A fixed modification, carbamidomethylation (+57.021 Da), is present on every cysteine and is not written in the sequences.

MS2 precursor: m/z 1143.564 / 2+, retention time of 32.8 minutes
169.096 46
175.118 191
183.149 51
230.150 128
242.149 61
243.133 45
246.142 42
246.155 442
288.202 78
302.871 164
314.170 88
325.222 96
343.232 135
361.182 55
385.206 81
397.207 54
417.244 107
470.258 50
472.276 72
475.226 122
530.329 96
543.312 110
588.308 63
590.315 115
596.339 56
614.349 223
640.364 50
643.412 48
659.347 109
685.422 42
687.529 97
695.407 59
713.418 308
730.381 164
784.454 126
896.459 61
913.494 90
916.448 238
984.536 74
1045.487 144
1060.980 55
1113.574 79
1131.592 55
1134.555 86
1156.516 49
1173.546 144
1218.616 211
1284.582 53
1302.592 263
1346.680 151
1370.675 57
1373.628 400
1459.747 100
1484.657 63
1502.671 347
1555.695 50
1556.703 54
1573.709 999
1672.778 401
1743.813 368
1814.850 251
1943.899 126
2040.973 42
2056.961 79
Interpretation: TKLEAAVAEAEQQ(deam)GEAALNDAR
Reliability: 0.99
PTMs: deamidation on Q13; Calculated monoisotopic mass: 2285.1135 Da; Share of listed intensity explained: 82%; Backbone bonds with an ion: 19 of 21
Ion assignments:
y1: 175.12
y2: 246.16
y3: 361.18
y4: 475.23
y5: 588.31
y6: 659.35
y7: 730.38
y9: 916.45
y10: 1045.49
y11: 1173.55
y12: 1302.59
y13: 1373.63
y14: 1502.67
y15: 1573.71
y16: 1672.78
y17: 1743.81
y18: 1814.85
y19: 1943.90
y20: 2056.96
b2: 230.15
b3: 343.23
b4: 472.28
b5: 543.31
b6: 614.35
b7: 713.42
b8: 784.45
b9: 913.49
b10: 984.54
b11: 1113.57
b13: 1370.68
b20: 2040.97
y11-NH3: 1156.52
y12-H2O: 1284.58
y14-H2O: 1484.66
y15-H2O: 1555.70
b3-H2O: 325.22
b6-H2O: 596.34
b7-H2O: 695.41
a7: 685.42
p-H2O(2+): 1134.56
internal AAV: 242.15
internal LE: 243.13
internal LEA: 314.17
internal LEAA: 385.21
y15-H2O+i: 1556.70

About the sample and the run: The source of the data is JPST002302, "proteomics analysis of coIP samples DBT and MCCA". Sample from Mus musculus. The sample: treatment: anti-MCCA antibody pull-down. Proteolysis: trypsin. Precursors were fragmented using HCD; instrument: Q Exactive.